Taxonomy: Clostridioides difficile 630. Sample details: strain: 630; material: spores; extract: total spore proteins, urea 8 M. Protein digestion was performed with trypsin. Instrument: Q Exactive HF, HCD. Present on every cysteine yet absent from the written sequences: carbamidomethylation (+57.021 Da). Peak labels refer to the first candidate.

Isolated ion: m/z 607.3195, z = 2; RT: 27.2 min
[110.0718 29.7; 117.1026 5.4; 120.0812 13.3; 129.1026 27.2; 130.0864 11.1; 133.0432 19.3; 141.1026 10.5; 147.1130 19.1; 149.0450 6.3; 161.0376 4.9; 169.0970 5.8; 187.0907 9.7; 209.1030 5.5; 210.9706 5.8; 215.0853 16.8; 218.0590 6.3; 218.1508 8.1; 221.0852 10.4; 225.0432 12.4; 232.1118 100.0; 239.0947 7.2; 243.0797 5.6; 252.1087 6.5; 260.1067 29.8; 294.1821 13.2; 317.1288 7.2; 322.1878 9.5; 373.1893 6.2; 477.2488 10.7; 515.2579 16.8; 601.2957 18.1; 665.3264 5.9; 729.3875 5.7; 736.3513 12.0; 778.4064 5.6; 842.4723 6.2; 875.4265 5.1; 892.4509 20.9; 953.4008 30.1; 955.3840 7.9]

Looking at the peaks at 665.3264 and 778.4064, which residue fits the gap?
Gap: 113.0800 | Match: leucine or isoleucine (L/I) | Residue mass: 113.0841

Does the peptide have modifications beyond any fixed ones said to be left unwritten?
No modifications to list.

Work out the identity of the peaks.
147.1130 [y1], 294.1821 [y2], 665.3264 [y5], 778.4064 [y6], 892.4509 [y7], 515.2579 [y8^2+], 322.1878 [b3], 129.1026 [y1-H2O], 130.0864 [y1-NH3], 875.4265 [y7-NH3], 110.0718 [H immonium], 120.0812 [F immonium]

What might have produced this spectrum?
LAHNINQEFK
How sure: high
Runners-up: nothing close
Probably mixed in: CVGCMQCVAK [z=2] - 218.1508 [y2], 260.1067 [b2], 317.1288 [b3], 477.2488 [y4], 736.3513 [y6], 953.4008 [y8]